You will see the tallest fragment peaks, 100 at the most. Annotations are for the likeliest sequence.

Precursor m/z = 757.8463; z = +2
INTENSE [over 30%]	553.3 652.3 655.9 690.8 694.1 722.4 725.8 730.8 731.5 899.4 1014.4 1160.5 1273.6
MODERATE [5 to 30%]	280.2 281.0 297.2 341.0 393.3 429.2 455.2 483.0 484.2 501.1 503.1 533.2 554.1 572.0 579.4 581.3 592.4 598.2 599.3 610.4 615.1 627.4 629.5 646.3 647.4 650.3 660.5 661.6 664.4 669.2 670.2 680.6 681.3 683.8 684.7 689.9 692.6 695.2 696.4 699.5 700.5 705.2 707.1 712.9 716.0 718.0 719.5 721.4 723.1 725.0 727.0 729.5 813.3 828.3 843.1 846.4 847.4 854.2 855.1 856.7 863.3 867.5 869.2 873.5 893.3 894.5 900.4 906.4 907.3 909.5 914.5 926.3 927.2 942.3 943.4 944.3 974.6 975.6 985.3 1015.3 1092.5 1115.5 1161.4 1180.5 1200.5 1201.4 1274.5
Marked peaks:
280.2,y2 +VR(+6.02)
393.3,y3 +L
553.3,y4 +C(+57.02)
652.3,y5 +V
899.4,y7 +C(+57.02)S
1014.4,y8 +D
1200.5,y9 +W
501.1,b4
863.3,b7 +DC(+57.02)S
721.4,y6-H2O
722.4,y6-NH3
655.9,y10-H2O²⁺
297.2,b3-H2O
598.2,b5-H2O
554.1,y4 13C
900.4,y7 13C
1015.3,y8 13C
1201.4,y9 13C
Top hit: EGQWDC(+57.02)SVC(+57.02)LVR(+6.02) (confidence 99%)
Modified residues: carbamidomethylation on C6, carbamidomethylation on C9 and a heavy SILAC label on R12; Mass error: +2.1 ppm; Intensity explained: 30%; Cleavages seen: 7 of 11; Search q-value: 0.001; Protein: E3 SUMO-protein ligase RanBP2 (RANBP2, P49792); Stretches of unproven order: E1-Q3, C6-S7, V11-R12

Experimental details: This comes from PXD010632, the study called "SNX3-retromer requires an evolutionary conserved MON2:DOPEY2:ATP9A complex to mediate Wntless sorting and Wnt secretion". The sample originates from Homo sapiens. SILAC-labelled (light/medium/heavy) RPE-1 cells lysed in NP40 buffer; GFP nanotrap immunoisolation; pooled beads eluted in LDS buffer; SDS-PAGE separation; LC-MS/MS on LTQ Orbitrap Velos. Sample details: strain: RPE-1; material: cell lysate; extract: GFP nanotrap immunoprecipitation; silac channels: GFP (light), GFP-SNX3 (medium), GFP-SNX12 (heavy). Proteins were proteolysed with trypsin. MS/MS on LTQ Orbitrap Velos, fragmentation by CID. The fragment scans are low resolution (about ±0.5 m/z).